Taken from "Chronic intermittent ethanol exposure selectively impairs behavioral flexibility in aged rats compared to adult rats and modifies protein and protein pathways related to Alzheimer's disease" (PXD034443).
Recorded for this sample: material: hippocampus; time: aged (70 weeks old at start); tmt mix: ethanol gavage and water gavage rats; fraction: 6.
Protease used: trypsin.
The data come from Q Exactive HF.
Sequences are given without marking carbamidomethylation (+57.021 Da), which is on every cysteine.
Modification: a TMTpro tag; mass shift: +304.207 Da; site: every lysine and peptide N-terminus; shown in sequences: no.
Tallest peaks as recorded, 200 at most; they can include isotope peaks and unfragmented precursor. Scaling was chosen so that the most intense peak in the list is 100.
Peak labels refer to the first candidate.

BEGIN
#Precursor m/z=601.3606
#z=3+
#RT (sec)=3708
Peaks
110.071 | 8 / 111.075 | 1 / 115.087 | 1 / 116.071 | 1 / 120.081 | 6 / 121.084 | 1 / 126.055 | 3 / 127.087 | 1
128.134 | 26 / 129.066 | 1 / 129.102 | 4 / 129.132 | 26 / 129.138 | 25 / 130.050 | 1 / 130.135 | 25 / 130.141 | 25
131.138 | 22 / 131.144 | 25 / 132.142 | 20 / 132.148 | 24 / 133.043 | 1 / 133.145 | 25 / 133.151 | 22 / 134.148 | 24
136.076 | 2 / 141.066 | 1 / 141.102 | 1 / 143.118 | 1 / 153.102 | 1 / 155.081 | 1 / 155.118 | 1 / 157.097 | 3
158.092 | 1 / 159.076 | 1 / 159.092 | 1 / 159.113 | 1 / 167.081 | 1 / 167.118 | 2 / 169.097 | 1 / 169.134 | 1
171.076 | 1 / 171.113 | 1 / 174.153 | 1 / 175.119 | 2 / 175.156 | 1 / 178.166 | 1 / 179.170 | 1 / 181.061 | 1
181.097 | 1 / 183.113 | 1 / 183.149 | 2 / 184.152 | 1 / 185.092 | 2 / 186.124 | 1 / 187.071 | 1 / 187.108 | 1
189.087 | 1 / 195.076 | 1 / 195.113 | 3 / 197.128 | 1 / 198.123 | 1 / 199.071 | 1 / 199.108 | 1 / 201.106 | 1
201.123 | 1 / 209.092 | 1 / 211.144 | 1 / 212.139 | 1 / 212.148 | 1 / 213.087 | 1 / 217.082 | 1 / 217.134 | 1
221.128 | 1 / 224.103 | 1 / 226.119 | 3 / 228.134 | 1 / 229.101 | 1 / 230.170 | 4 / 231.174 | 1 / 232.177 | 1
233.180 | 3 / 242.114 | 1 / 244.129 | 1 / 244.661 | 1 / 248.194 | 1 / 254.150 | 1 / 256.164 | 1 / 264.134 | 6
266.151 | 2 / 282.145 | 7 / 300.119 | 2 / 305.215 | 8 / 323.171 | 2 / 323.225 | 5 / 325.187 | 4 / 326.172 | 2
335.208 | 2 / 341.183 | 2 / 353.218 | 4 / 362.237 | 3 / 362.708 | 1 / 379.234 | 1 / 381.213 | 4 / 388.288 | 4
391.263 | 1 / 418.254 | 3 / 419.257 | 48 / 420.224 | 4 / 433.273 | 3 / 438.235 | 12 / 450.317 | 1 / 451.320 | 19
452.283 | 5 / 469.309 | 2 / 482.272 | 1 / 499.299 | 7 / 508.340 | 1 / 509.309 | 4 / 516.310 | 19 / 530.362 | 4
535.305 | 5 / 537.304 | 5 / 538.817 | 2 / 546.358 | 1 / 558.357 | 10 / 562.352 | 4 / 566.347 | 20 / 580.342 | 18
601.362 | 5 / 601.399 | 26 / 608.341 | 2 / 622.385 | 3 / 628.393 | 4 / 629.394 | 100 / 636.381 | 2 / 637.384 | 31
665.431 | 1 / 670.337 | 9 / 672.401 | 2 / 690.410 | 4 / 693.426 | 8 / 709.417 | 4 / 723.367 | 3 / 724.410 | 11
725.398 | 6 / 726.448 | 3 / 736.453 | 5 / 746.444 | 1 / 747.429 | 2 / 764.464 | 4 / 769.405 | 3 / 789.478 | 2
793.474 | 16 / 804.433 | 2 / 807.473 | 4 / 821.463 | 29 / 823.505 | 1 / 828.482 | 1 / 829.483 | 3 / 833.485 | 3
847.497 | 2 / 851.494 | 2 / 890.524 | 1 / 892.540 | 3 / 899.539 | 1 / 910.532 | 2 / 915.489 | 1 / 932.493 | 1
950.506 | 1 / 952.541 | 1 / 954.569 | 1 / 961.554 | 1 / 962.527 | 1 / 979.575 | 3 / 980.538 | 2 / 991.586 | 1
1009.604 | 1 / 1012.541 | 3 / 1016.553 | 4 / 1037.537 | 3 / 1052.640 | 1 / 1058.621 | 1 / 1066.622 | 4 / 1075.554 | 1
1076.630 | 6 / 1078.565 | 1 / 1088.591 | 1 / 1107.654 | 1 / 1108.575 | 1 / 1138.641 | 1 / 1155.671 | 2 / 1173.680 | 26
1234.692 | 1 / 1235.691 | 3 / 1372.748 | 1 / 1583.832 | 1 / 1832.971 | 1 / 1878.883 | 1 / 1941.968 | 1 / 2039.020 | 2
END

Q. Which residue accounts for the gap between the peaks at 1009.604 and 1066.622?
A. The observed gap, 57.018, agrees with the residue mass of glycine (G), 57.021.

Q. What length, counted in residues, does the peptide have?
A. It contains 12 residues.

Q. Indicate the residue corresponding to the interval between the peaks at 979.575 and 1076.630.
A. The step is 97.055; proline (P) has residue mass 97.053 and matches it.

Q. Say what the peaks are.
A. 128.134 [tag reporter], 129.102 [int VG-CO], 129.132 [tag reporter], 129.138 [tag reporter], 130.135 [tag reporter], 130.141 [tag reporter], 131.138 [tag reporter], 131.144 [tag reporter], 132.142 [tag reporter], 132.148 [tag reporter], 133.145 [tag reporter], 133.151 [tag reporter], 134.148 [tag reporter], 143.118 [int VA-CO], 157.097 [int VG], 159.076 [int AD-CO], 159.113 [int SV-CO], 167.081 [int PS-H2O], 167.118 [int PP-CO], 169.097 [int SV-H2O], 171.113 [int VA], 183.149 [int PL-CO], 184.152 [int PL-CO isotope], 185.092 [int PS], 187.071 [int AD], 187.108 [int SV], 195.113 [int PP], 211.144 [int PL], 212.148 [int PL isotope], 226.119 [int SVG-H2O], 228.134 [int GVA], 244.129 [int SVG], 256.164 [int VGV], 264.134 [int PPS-H2O], 282.145 [int PPS], 305.215 [tag ion], 341.183 [int PSVG], 381.213 [int PPSV], 391.263 [a1+], 419.257 [b1+], 438.235 [int PPSVG], 451.320 [y1+], 516.310 [b2+], 537.304 [int PPSVGV], 538.817 [y8++], 566.347 [y2+], 601.362 [prec+++], 629.394 [b3+], 637.384 [y3+], 709.417 [b4-NH3+], 726.448 [b4+], 736.453 [y4+], 793.474 [y5+], 823.505 [b5+], 892.540 [y6+], 910.532 [b6+], 979.575 [y7+], 991.586 [b7-H2O+], 1009.604 [b7+], 1058.621 [y8-H2O+], 1066.622 [b8+], 1076.630 [y8+], 1155.671 [y9-H2O+], 1173.680 [y9+]

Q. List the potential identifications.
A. NPLPPSVGVADK
Probability: 99%
Also possible: nothing close

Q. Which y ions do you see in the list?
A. y1, y2, y3, y4, y5, y6, y7, y8 and y9.

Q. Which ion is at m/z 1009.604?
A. The peak at m/z 1009.604 is b7+: the first 7 residues (NPLPPSV), charge 1+.